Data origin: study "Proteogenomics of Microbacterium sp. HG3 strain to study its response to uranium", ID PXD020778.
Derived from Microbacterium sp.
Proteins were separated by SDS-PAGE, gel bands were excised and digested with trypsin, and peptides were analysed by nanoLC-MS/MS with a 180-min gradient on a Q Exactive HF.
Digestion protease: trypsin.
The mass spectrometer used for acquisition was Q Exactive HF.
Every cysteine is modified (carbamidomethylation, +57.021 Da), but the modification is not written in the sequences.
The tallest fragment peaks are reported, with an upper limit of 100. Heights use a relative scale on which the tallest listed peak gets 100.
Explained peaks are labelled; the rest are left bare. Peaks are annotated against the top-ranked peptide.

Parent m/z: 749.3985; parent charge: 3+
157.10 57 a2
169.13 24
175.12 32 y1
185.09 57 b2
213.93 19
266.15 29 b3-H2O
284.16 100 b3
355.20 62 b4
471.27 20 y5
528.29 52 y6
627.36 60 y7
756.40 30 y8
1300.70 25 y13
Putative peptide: SPVAPLPM[Oxidation]HGFNLLEVGPAGAR
Probability correct: 90%
Modifications: oxidation on M8 | Molecular formula: C101H160N28O28S | Monoisotopic mass: 2245.1678 Da | Cleavages seen: 9 of 21 | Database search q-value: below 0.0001 | Order not shown by the fragments: S1-P2, P5-H9, G10-L14, P18-A21